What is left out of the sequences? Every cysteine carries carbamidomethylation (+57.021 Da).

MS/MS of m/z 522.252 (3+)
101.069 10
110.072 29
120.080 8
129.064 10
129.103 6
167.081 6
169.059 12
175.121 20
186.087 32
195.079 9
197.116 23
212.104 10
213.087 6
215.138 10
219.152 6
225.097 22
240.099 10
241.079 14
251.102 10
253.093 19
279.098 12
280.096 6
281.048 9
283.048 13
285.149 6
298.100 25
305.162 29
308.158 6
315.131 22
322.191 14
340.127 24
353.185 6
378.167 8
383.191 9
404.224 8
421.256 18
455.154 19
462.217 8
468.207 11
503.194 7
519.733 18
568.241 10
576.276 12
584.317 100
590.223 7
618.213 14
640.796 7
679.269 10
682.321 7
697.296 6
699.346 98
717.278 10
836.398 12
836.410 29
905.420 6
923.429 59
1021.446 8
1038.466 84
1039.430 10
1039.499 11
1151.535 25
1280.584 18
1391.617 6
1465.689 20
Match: VGQEIDSHDYVFR
Chance of being right: 0.99
Elemental formula: C69H101N19O23
Theoretical neutral mass: 1563.7318 Da
Intensity explained: 73%
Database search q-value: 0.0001
Protein: alpha-N-acetylgalactosaminide alpha-2,6-sialyltransferase (ST6GALNAC1, A0A5F9D7B4)
Residues: 400-412
Protein's organism: Oryctolagus cuniculus
Precursor neutral mass: 1563.734 Da
Order taken from the database: G2-Q3
Fragment ions: 101.069 is imm(Q), 110.072 is imm(H), 120.080 is imm(F), 129.103 is a2+, 175.121 is y1+, 186.087 is int GQ, 225.097 is int SH, 251.102 is int DY-CO, 253.093 is int HD, 279.098 is int DY, 305.162 is y2-NH3+, 315.131 is int GQE, 322.191 is y2+, 340.127 is int DSH, 378.167 is int DYV, 404.224 is y3-NH3+, 421.256 is y3+, 455.154 is int DSHD, 462.217 is y7++, 519.733 is y8++, 576.276 is y9++, 584.317 is y4+, 640.796 is y10++, 682.321 is y5-NH3+, 699.346 is y5+, 836.410 is y6+, 905.420 is y7-H2O+, 923.429 is y7+, 1021.446 is y8-NH3+, 1038.466 is y8+, 1151.535 is y9+, 1280.584 is y10+, 1391.617 is y11-NH3+, 1465.689 is y12+

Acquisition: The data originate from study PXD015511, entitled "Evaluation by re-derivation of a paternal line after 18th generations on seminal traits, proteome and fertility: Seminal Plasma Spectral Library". The specimen is from Oryctolagus cuniculus. enzyme=trypsin. Tandem mass spectra were obtained on TripleTOF 5600.